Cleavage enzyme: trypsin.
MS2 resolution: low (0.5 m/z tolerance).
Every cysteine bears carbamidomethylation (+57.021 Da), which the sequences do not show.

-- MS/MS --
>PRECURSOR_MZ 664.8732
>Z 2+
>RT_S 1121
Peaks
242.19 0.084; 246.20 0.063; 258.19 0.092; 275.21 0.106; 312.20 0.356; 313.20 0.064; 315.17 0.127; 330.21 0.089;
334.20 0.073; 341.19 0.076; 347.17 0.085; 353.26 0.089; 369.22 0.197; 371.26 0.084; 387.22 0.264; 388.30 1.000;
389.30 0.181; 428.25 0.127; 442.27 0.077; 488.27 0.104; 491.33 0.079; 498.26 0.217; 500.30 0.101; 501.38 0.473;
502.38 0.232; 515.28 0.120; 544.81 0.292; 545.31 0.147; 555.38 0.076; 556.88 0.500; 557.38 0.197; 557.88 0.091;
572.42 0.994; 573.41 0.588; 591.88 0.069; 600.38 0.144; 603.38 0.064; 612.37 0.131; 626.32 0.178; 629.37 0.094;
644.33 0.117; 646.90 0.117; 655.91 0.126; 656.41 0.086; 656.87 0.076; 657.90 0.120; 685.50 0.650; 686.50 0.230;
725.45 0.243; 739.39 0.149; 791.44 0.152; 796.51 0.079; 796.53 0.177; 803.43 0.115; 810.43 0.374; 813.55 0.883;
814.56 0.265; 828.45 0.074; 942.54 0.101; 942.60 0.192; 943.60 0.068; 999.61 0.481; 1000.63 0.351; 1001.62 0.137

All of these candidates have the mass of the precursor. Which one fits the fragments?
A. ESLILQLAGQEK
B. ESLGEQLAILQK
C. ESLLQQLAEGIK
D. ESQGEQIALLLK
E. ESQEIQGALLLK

Candidate B. Matched b and y fragment ions: 6 for A, 15 for B, 5 for C, 3 for D and 5 for E.

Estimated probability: 99%
Matched peaks: 258.19 is y2-NH3, 275.21 is y2, 312.20 is b3-H2O, 330.21 is b3, 369.22 is b4-H2O, 371.26 is y3-NH3, 387.22 is b4, 388.30 is y3, 389.30 is y3 isotope, 488.27 is a5, 491.33 is y9-H2O++, 498.26 is b5-H2O, 500.30 is y9++, 501.38 is y4, 555.38 is y5-NH3, 556.88 is y10++, 572.42 is y5, 600.38 is y11++, 626.32 is b6-H2O, 644.33 is b6, 655.91 is precursor-H2O++, 685.50 is y6, 686.50 is y6 isotope, 739.39 is b7-H2O, 796.53 is y7-NH3, 810.43 is b8-H2O, 813.55 is y7, 814.56 is y7 isotope, 828.45 is b8, 942.60 is y8, 943.60 is y8 isotope, 999.61 is y9, 1000.63 is y9 isotope